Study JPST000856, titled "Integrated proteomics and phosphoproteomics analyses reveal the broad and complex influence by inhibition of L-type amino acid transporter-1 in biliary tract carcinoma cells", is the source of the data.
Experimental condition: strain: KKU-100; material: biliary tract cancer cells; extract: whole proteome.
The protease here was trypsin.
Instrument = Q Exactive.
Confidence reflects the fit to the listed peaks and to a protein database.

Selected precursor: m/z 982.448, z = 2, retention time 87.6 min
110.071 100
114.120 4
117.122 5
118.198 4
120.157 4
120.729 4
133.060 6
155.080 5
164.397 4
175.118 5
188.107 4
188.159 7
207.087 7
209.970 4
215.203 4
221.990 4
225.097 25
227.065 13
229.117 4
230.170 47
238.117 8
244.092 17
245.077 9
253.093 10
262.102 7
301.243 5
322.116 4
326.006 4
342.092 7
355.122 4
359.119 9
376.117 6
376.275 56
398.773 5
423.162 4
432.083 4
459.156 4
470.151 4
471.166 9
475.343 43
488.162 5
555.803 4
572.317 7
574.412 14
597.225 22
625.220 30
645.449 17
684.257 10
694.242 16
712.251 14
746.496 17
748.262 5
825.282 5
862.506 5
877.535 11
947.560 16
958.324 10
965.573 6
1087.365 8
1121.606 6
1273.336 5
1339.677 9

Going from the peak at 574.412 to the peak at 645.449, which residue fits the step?
The gap equals 71.037 and corresponds to alanine (A), which has a residue mass of 71.037.

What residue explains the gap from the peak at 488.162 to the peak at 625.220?
A gap of 137.058 fits histidine (H), residue mass 137.059.

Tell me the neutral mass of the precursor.
Evaluating 2 × (m/z − 1.00728) gives 1962.881 Da.

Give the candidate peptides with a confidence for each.
#1 [Acetyl]-SDQDHSMDEMTAVVK[TMT6plex], very strong, 99%

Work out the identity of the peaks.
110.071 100 Imm-H
114.120 4 none
117.122 5 none
118.198 4 none
120.157 4 none
120.729 4 none
133.060 6 none
155.080 5 none
164.397 4 none
175.118 5 none
188.107 4 none
188.159 7 none
207.087 7 internal HS-H2O
209.970 4 none
215.203 4 none
221.990 4 none
225.097 25 internal HS
227.065 13 b2-H2O
229.117 4 none
230.170 47 intact tag
238.117 8 none
244.092 17 internal DQ
245.077 9 b2
253.093 10 internal DH
262.102 7 none
301.243 5 none
322.116 4 none
326.006 4 none
342.092 7 none
355.122 4 b3-H2O
359.119 9 internal DQD
376.117 6 internal MDE
376.275 56 y1
398.773 5 none
423.162 4 none
432.083 4 none
459.156 4 none
470.151 4 b4-H2O
471.166 9 internal DHSM
475.343 43 y2
488.162 5 b4
555.803 4 none
572.317 7 none
574.412 14 y3
597.225 22 a5
625.220 30 b5
645.449 17 y4
684.257 10 a6
694.242 16 b6-H2O
712.251 14 b6
746.496 17 y5
748.262 5 none
825.282 5 b7-H2O
862.506 5 none
877.535 11 y6
947.560 16 none
958.324 10 b8
965.573 6 none
1087.365 8 b9
1121.606 6 y8
1273.336 5 none
1339.677 9 y10

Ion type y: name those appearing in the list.
y1, y2, y3, y4, y5, y6, y8 and y10.

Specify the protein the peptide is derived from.
Transcription factor Sp1 (SP1, P08047), residues 2 to 16.

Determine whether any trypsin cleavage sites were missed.
None present.